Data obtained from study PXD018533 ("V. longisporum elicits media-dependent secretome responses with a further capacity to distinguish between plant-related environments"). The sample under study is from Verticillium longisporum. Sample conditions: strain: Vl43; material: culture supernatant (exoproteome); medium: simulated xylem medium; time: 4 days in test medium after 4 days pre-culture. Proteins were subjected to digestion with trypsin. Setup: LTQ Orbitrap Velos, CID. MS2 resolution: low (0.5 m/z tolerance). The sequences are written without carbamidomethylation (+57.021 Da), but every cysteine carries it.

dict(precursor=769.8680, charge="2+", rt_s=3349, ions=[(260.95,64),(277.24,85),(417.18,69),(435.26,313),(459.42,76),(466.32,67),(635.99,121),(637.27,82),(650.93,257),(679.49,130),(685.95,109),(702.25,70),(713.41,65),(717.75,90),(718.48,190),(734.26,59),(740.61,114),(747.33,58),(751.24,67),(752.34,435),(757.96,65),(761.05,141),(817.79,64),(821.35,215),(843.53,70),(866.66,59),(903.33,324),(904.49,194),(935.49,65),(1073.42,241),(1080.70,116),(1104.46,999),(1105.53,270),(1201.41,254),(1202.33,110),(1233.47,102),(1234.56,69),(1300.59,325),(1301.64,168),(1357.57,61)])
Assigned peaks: 466.32 = y4, 821.35 = y8, 1104.46 = y10, 1233.47 = y11, 435.26 = b4, 903.33 = b8, 1073.42 = b10, 1201.41 = b11, 1300.59 = b12, 1357.57 = b13, 417.18 = b4-18, 761.05 = precursor-18^2+, 904.49 = b8 iso1, 1105.53 = y10 iso1, 1202.33 = b11 iso1, 1234.56 = y11 iso1, 1301.64 = b12 iso1
Leading candidate: SAFEPWGQGLQVGY (confidence 99%)
Cleavages seen: 8 of 13; Measured neutral mass: 1537.721 Da; Termini: one end was not made by the enzyme